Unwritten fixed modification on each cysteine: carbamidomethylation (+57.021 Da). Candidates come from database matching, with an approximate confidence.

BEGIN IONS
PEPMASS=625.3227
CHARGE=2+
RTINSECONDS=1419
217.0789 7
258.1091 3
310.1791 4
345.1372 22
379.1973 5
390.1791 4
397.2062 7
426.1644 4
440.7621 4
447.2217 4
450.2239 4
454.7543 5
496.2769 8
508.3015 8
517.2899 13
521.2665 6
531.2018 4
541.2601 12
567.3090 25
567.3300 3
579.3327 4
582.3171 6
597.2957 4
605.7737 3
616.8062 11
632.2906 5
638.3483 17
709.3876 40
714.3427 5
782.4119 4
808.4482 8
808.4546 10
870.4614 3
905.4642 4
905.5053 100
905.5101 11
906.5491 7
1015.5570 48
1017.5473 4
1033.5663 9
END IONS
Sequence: SEQPVAAAVSYK (0.99)
Modifications: none; Formula: C55H88N14O19; Theoretical neutral mass: 1248.6350 Da; Mass error: -3.3 ppm; Intensity explained: 55%; Backbone bonds with an ion: 9 of 11; Protein's organism: Caulobacter vibrioides; Observed mass: 1248.631 Da; Residues whose order the peaks leave open: S1-E2, Y11-K12
Assignments: [(310.1791, "y2"), (397.2062, "y3"), (496.2769, "y4"), (567.3090, "y5"), (638.3483, "y6"), (709.3876, "y7"), (808.4546, "y8"), (905.5101, "y9"), (1033.5663, "y10"), (517.2899, "y10++"), (217.0789, "b2"), (345.1372, "b3"), (541.2601, "b5"), (379.1973, "y3-H2O"), (1015.5570, "y10-H2O"), (616.8062, "precursor-NH3++"), (258.1091, "EQ internal")]

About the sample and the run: Species of origin: Caulobacter vibrioides NA1000. Experimental condition: strain: NA1000; medium: PYE. The proteins had been digested by trypsin. These spectra were measured on timsTOF Pro.